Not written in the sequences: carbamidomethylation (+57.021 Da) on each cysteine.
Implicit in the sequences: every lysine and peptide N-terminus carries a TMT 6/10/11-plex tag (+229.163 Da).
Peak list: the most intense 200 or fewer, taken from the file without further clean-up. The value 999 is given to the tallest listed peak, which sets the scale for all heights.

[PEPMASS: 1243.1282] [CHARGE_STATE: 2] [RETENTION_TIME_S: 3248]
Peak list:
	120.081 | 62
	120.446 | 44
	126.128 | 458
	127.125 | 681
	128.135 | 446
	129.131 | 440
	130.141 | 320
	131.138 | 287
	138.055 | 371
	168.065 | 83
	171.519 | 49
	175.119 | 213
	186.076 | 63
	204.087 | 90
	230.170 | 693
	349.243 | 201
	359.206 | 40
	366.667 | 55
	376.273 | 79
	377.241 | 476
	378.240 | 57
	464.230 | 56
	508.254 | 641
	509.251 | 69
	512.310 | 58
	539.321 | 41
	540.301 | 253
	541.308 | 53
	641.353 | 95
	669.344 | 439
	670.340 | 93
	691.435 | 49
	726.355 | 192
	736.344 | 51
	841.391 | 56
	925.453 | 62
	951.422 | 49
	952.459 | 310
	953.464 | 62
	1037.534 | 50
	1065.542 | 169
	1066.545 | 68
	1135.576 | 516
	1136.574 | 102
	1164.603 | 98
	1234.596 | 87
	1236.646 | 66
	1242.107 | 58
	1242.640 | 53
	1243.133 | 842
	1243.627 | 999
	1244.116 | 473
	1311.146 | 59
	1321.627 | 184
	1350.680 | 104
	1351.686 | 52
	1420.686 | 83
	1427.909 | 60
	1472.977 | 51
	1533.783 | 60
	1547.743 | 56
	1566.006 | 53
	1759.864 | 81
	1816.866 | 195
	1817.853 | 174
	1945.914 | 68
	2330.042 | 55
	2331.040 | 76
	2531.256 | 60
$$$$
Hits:
* FYEGPELVADSNVVLDTTMR [99%]
PTMs: only the fixed ones; Monoisotopic mass: 2484.2409 Da; Matched intensity: 77%; Bonds covered: 10 of 19; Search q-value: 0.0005; From protein: Cartilage oligomeric matrix protein (COMP, P49747); Organism: Homo sapiens; Observed mass: 2484.242 Da
Ion assignments: precursor++ M+1 (1243.627) | precursor++ (1243.133) | cleaved tag (230.170) | reporter ion (127.125) | y4 (508.254) | y10 (1135.576) | b1 (377.241) | reporter ion (126.128) | reporter ion (128.135) | reporter ion (129.131) | b3 (669.344) | reporter ion (130.141) | b6 (952.459) | reporter ion (131.138) | b2 (540.301) | y1 (175.119) | a1 (349.243) | b4 (726.355) | y12 (1321.627) | b7 (1065.542) | b10 (1350.680) | y10 M+1 (1136.574) | b8 (1164.603) | a3 (641.353) | precursor-NH3++ (1234.596) | y13 (1420.686) | y16 (1759.864) | b7 M+1 (1066.545) | y18 (1945.914) | Imm-F (120.081) | b6 M+1 (953.464) | y14 (1533.783) | a2 (512.310) | b1 M+1 (378.240) | b2 M+1 (541.308) | b10 M+1 (1351.686)

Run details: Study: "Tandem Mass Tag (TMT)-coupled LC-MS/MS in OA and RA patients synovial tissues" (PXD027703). The sample was prepared from Homo sapiens. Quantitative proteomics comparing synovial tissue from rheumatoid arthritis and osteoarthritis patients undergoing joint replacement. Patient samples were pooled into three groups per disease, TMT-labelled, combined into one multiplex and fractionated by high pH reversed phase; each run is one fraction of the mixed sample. Recorded for this sample: run type: fraction series; material: synovial tissue; mixed groups: rheumatoid arthritis pools and osteoarthritis pools; extract: high pH reversed-phase peptide fraction. Protein digestion was performed with trypsin. Data were collected with HCD fragmentation on Q Exactive.